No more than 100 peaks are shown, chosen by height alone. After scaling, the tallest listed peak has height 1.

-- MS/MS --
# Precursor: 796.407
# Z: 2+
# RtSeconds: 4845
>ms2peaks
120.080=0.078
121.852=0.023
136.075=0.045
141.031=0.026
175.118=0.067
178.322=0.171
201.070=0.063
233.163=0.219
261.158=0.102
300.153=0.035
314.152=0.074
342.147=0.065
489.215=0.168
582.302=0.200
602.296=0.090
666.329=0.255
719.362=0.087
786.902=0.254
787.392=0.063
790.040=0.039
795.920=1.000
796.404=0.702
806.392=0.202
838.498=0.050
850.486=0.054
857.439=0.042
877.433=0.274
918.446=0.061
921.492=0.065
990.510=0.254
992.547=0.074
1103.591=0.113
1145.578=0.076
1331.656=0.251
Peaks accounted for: {"175.118": "y1", "582.302": "y4", "719.362": "y5", "806.392": "y6", "877.433": "y7", "990.510": "y8", "1103.591": "y9", "1331.656": "y10", "666.329": "y10++", "261.158": "b2", "489.215": "b3", "602.296": "b4", "233.163": "a2", "787.392": "precursor-H2O++", "796.404": "precursor++", "314.152": "internal-IC[Nethylmaleimide]-CO", "342.147": "internal-IC[Nethylmaleimide]", "120.080": "immonium F", "136.075": "immonium Y"}
Top candidate: FIC[Nethylmaleimide]LLASHPYFR, confident, 99%
Molecular formula: C77H110N18O17S
Calculated mass: 1590.8017 Da
Bonds covered: 8 of 11
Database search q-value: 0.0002
Stretches of unproven order: F1-I2, P9-F11

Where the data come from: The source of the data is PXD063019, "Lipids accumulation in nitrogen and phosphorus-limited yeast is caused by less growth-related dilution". Species in the dataset: Yarrowia lipolytica and Rhodotorula toruloides. Digestion: trypsin. Ion dissociation was performed by HCD.